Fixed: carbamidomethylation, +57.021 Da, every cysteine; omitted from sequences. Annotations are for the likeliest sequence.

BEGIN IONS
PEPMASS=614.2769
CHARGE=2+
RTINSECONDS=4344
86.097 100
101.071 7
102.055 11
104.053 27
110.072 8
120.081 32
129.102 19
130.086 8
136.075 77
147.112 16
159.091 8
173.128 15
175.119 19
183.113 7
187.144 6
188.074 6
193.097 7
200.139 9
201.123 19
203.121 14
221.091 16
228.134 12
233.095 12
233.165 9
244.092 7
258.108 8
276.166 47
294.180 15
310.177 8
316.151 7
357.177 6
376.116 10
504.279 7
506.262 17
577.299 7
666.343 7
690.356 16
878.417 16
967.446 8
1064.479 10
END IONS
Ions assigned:
mz,ion
175.119,y(1)
276.166,y(2)
504.279,y(4)
690.356,y(5)
878.417,y(7)
1064.479,y(9)
221.091,b(2)
193.097,a(2)
244.092,GEG internal
86.097,L/I immonium
102.055,E immonium
104.053,M immonium
136.075,Y immonium
159.091,W immonium
Sequence: YGEGMWLDTR
Confidence: 99%
Modified residues: none | Chemical formula: C54H78N14O17S | Explained intensity: 56% | Bond coverage: 7 of 9 | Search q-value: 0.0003 | Measured neutral mass: 1226.539 Da | Order not fixed by the main ion series: G4-M5, L7-D8

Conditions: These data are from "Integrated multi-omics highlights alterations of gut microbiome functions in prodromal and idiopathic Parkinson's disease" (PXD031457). The sample: organism: human gut metagenome; material: feces. The protease used was trypsin. Spectrometer: Q Exactive HF.